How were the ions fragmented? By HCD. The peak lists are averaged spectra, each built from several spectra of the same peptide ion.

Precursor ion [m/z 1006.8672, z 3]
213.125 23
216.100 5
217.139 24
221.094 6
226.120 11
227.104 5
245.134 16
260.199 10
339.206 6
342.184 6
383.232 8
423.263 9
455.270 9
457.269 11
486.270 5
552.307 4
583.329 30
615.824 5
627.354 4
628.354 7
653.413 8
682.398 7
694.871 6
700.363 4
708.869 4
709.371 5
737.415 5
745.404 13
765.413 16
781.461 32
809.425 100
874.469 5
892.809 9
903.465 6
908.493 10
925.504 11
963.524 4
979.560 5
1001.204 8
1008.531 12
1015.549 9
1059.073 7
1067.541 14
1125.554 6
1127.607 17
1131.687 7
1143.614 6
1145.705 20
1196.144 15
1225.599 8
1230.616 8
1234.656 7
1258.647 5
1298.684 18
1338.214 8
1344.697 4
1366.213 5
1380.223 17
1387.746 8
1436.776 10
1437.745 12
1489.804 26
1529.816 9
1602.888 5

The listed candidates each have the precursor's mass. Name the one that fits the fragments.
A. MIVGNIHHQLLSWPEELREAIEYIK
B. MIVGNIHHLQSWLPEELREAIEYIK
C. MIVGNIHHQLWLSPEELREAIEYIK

Option B. b and y ions that find a matching peak: 18 for A, 21 for B and 18 for C.

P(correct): 0.99
Annotated peaks: 216.100 (internal-QS); 217.139 (a2); 227.104 (internal-PE); 245.134 (b2); 260.199 (y2); 423.263 (y3); 552.307 (y4); 615.824 (b11 2+); 628.354 (b6); 700.363 (b12-NH3 2+); 708.869 (b12 2+); 709.371 (b12 2+ isotope); 737.415 (a7); 745.404 (y12 2+); 765.413 (b7); 925.504 (y23 3+); 1001.204 (parent-NH3 3+); 1015.549 (b9); 1059.073 (y17 2+); 1127.607 (y18 2+); 1143.614 (b10); 1196.144 (y19 2+); 1298.684 (b22 2+); 1338.214 (y22 2+); 1380.223 (b23 2+); 1387.746 (y23 2+); 1489.804 (y12); 1529.816 (b13); 1602.888 (y13)